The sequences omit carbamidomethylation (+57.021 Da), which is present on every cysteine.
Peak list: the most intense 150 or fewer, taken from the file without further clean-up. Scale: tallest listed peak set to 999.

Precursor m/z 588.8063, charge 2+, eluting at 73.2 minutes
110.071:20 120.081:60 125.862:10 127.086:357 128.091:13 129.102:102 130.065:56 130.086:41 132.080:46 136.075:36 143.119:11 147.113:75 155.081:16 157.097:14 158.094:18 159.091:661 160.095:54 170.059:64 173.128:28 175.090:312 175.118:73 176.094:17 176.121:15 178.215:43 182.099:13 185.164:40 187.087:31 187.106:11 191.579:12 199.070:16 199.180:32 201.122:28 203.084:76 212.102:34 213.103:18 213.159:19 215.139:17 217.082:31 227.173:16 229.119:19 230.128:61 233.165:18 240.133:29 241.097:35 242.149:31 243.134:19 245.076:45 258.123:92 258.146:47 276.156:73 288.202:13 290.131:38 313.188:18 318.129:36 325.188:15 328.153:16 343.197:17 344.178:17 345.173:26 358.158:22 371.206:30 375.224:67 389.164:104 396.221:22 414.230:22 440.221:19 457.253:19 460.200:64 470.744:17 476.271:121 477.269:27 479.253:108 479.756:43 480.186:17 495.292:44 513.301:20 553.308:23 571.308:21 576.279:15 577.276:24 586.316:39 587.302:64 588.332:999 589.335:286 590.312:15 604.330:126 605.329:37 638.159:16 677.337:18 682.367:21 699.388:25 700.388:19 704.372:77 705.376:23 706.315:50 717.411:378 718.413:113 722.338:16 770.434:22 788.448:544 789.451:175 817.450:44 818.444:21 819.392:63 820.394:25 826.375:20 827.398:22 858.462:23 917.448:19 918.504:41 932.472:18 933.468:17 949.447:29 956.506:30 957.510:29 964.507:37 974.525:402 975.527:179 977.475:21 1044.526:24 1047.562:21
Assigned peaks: y1 +K (147.113) | y2 +E (276.156) | y3 +V (375.224) | y4 +T (476.271) | y5 +Q (604.330) | y6 +L (717.411) | y7 +A (788.448) | y8 +W (974.525) | b2 +AM (203.084) | b3 +W (389.164) | b4 +A (460.200) | y1-H2O (129.102) | y1-NH3 (130.086) | y2-H2O (258.146) | y5-H2O (586.316) | y7-H2O (770.434) | y8-NH3^2+ (479.253) | a2 (175.090) | int. TV-CO (173.128) | int. TV (201.122) | int. VE (229.119) | int. WA-CO (230.128) | int. LQ (242.149) | int. WA (258.123) | int. MW-CO (290.131) | int. ALQ (313.188) | int. MW (318.129) | int. LQT-H2O (325.188) | int. LQT (343.197) | int. WAL (371.206) | W immonium (159.091) | W immonium isotope (160.095) | a2 isotope (176.094) | y4 isotope (477.269) | y8-NH3^2+ isotope (479.756) | y5 isotope (605.329) | y6 isotope (718.413) | y7 isotope (789.451) | y8 isotope (975.527)
Best hit: AMWALQTVEK
Probability correct: 99%
Alternative assignments: n/a
Elemental formula: C53H85N13O15S
Mass error: -2.4 ppm
Explained intensity: 54%
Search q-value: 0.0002
Protein match: Transmembrane protein 205 (TMEM205, Q6UW68)
Taxon: Homo sapiens

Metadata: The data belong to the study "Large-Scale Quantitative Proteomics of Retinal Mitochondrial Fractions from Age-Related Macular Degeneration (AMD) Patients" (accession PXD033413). Sampled organism(s): Homo sapiens. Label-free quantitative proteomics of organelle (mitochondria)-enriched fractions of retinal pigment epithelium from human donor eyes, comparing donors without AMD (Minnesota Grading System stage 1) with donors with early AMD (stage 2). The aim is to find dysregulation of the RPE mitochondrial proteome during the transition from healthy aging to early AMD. Conditions of this sample: material: retinal pigment epithelium, organelle-enriched fraction; clinical group: early AMD (Minnesota Grading System stage 2). Proteolysis was carried out with trypsin. Instrument = Orbitrap Fusion Lumos.